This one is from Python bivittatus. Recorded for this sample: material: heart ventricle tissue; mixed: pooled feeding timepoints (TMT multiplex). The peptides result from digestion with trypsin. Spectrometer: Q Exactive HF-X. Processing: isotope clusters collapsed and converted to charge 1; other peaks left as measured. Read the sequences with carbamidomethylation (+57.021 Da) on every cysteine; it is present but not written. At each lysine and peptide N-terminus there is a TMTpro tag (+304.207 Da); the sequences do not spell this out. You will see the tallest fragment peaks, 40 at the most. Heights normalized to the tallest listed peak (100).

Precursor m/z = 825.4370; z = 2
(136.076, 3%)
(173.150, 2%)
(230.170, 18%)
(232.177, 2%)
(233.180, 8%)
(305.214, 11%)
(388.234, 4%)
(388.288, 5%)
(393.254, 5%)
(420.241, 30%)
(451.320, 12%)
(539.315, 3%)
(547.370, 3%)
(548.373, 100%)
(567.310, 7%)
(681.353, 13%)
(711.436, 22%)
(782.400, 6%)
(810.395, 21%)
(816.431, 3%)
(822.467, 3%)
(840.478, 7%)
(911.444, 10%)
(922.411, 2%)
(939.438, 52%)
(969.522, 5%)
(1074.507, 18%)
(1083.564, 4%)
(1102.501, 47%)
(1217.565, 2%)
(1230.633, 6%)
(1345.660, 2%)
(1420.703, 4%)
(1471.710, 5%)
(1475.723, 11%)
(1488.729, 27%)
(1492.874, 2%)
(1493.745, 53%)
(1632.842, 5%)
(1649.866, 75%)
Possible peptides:
1. DFNEEYPK [0.99]
Chemical formula: C63[13C]14H114N12[15N]4O23
Precursor mass error: +0.0 ppm
Source protein: Scaffold protein ILK (ILK, A0A9F2R9U8)
Position in protein: 201-208
Taxon: Python bivittatus
Neutral mass: 1648.859 Da
Fragment matches: imm Y (136.076) | cleaved tag (305.214) | b1 (420.241) | y1 (451.320) | a2 (539.315) | y2 (548.373) | b2 (567.310) | b3 (681.353) | y3 (711.436) | a4 (782.400) | b4 (810.395) | p-H2O++ (816.431) | y4-H2O (822.467) | y4 (840.478) | a5 (911.444) | b5-NH3 (922.411) | b5 (939.438) | y5 (969.522) | a6 (1074.507) | y6 (1083.564) | b6 (1102.501) | y7 (1230.633) | p (1649.866)